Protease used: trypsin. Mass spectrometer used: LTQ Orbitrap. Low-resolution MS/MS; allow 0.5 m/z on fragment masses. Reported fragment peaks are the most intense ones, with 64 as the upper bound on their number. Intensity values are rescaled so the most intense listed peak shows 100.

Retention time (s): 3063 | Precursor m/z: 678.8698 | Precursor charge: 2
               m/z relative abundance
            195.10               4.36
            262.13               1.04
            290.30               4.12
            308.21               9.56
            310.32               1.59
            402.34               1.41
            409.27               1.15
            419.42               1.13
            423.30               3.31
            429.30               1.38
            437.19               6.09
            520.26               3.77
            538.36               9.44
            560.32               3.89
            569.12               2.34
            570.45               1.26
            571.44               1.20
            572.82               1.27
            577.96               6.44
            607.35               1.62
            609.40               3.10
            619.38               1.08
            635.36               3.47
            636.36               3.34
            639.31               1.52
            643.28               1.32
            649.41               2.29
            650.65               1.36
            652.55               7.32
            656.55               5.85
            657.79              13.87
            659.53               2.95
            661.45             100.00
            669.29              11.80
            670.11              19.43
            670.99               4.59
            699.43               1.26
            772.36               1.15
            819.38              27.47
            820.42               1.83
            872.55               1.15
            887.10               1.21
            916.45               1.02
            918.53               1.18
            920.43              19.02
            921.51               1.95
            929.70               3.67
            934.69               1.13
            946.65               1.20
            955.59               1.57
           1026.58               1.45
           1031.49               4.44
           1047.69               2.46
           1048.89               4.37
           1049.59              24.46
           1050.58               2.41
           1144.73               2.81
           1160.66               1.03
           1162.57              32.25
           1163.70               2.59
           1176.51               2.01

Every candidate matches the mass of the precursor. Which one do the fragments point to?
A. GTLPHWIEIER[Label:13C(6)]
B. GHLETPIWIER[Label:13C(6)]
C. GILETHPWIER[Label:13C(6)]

The answer is B, GHLETPIWIER[Label:13C(6)]. Series b and y, matched ions: 6 for A, 16 for B and 7 for C.

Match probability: 0.99
Annotation: 195.10 is b2 | 290.30 is b3-H2O | 308.21 is b3 | 423.30 is y3 | 437.19 is b4 | 520.26 is b5-H2O | 538.36 is b5 | 609.40 is y4 | 635.36 is b6 | 670.11 is prec-H2O²⁺ | 819.38 is y6 | 820.42 is y6 iso1 | 920.43 is y7 | 921.51 is y7 iso1 | 1031.49 is y8-H2O | 1047.69 is b9 | 1049.59 is y8 | 1050.58 is y8 iso1 | 1144.73 is y9-H2O | 1162.57 is y9 | 1163.70 is y9 iso1 | 1176.51 is b10